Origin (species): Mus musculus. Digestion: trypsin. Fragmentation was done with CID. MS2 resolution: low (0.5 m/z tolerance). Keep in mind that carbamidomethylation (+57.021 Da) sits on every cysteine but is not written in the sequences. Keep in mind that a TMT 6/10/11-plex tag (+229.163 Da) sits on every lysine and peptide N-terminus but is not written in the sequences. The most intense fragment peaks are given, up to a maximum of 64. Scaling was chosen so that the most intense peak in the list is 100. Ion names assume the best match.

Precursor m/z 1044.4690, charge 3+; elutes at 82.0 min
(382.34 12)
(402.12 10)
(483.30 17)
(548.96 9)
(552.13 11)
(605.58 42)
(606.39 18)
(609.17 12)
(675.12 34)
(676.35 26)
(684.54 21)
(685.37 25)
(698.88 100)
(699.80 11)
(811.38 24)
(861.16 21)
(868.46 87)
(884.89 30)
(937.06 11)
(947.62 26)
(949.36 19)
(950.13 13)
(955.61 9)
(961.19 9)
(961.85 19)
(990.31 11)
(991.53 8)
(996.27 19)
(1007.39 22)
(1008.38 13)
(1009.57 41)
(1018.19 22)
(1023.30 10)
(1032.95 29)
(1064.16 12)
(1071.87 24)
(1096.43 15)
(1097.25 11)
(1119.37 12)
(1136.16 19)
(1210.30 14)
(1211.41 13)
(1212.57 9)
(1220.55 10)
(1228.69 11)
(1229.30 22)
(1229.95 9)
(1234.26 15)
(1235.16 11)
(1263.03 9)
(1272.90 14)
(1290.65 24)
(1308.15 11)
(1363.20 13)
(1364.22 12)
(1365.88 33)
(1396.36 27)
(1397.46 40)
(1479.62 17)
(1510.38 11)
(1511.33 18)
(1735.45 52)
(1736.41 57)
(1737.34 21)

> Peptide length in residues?
The peptide is 25 residues long.

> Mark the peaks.
* 402.12 = y3+
* 675.12 = y6+
* 861.16 = y7+
* 990.31 = y8+
* 1234.26 = y10+
* 1363.20 = y11+
* 1510.38 = y12+
* 1735.45 = y14+
* 868.46 = y14++
* 961.85 = y15++
* 1018.19 = y16++
* 1290.65 = y22++
* 552.13 = b3+
* 609.17 = b4+
* 483.30 = b8++
* 1096.43 = b9+
* 1210.30 = b10+
* 605.58 = b10++
* 1396.36 = b11+
* 698.88 = b11++
* 811.38 = b13++
* 884.89 = b14++
* 949.36 = b15++
* 1136.16 = b18++
* 1229.30 = b19++
* 1272.90 = b20++
* 1308.15 = b21++
* 1365.88 = b22++
* 1119.37 = y9+ or y18++
* 1097.25 = b9+ isotope
* 1211.41 = b10+ isotope
* 1235.16 = y10+ isotope
* 1364.22 = y11+ isotope
* 1736.41 = y14+ isotope

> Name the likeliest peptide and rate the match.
{"ANHGPGMAMNWPQFEDEEWSADLNR": "99%"}

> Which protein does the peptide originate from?
Protein kinase C and casein kinase substrate in neurons 2 (Pacsin2, A0A338P6P7), residues 21 to 45.

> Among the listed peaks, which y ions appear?
y3, y6, y7, y8, y10, y11, y12, y14, y15, y16 and y22.

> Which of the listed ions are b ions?
b3, b4, b8, b9, b10, b11, b13, b14, b15, b18, b19, b20, b21 and b22.

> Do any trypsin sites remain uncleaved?
No missed cleavages.